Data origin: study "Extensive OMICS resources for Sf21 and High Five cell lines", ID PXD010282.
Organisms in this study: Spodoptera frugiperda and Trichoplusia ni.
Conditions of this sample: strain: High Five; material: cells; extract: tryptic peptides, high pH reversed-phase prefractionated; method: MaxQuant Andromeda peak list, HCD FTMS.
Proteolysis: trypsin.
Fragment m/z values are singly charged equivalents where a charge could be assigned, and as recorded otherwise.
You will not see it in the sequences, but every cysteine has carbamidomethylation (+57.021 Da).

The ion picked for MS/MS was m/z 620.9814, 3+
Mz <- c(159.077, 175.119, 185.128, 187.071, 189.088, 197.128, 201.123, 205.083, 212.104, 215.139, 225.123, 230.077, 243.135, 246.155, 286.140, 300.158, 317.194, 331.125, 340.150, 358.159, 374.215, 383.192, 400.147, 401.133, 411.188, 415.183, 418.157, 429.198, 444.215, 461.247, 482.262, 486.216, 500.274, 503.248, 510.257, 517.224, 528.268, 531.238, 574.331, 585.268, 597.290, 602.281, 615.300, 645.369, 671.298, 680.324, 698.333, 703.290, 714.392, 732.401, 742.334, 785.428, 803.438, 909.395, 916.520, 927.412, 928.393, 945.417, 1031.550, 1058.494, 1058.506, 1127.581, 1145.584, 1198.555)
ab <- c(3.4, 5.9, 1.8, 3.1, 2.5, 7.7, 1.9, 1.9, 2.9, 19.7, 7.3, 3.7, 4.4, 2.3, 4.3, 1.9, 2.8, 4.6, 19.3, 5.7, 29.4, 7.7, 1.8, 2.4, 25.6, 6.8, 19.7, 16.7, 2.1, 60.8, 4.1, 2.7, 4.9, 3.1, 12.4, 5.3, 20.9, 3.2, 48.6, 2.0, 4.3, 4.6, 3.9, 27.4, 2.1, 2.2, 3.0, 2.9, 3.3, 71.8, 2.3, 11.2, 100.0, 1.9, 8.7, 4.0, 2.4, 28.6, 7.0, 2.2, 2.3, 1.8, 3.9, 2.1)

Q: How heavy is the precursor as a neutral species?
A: A neutral mass of 1859.922 Da follows from (m/z − 1.00728) × 3.

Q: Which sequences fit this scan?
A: EIDAVSTNDIASALSGAAR - 99%

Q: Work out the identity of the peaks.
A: int(AS) 159.077; y1 175.119; int(IA) 185.128; int(DA) 187.071; int(ST) 189.088; int(LS) 201.123; a2 215.139; b2-H2O 225.123; int(ND) 230.077; b2 243.135; y2 246.155; int(DAV) 286.140; int(IDA) 300.158; y3 317.194; int(TND) 331.125; b3-H2O 340.150; b3 358.159; y4 374.215; b4-H2O 411.188; int(STND) 418.157; b4 429.198; y5 461.247; a5 500.274; b5-H2O 510.257; b5 528.268; y6 574.331; b6-H2O 597.290; b6 615.300; y7 645.369; b7-H2O 698.333; y8-H2O 714.392; y8 732.401; y9-H2O 785.428; y9 803.438; y10 916.520; b9-H2O 927.412; b9-NH3 928.393; b9 945.417; y11 1031.550; b10 1058.494; y12-H2O 1127.581; y12 1145.584; b12-H2O 1198.555

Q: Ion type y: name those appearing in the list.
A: y1, y2, y3, y4, y5, y6, y7, y8, y9, y10, y11 and y12.

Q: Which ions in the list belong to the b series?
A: b2, b3, b4, b5, b6, b9 and b10.

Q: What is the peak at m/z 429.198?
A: Ion b4 is the peak at m/z 429.198: the first 4 residues (EIDA), charge 1+.